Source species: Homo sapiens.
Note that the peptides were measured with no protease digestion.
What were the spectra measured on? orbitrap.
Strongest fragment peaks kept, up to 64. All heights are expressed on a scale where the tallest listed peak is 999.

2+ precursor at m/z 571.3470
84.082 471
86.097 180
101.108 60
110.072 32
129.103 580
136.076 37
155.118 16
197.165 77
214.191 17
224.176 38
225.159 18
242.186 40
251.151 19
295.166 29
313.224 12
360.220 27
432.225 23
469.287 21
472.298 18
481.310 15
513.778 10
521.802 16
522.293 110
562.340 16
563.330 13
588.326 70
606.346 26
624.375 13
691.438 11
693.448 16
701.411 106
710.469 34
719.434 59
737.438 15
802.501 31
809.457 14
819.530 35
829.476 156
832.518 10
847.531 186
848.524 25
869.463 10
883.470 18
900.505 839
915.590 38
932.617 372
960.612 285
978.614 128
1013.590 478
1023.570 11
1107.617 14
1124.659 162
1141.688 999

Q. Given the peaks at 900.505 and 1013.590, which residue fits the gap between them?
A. Gap 113.085: leucine or isoleucine (L/I), residue mass 113.084.

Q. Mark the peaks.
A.
84.082,immonium K-NH3
86.097,immonium L/I
101.108,a1
110.072,immonium H
136.076,immonium Y
214.191,a2
224.176,b2-H2O
225.159,b2-NH3
242.186,b2
251.151,int. HI
295.166,y2
313.224,b3
432.225,y3
469.287,int. AQIR
472.298,b8-NH3++
562.340,precursor-H2O++
588.326,y4
693.448,b6-NH3
701.411,y5
710.469,b6
819.530,a7
829.476,y6
847.531,b7
900.505,y7
932.617,a8
960.612,b8
1013.590,y8
1141.688,precursor

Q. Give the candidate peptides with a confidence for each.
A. KLAQIRHIY (very high)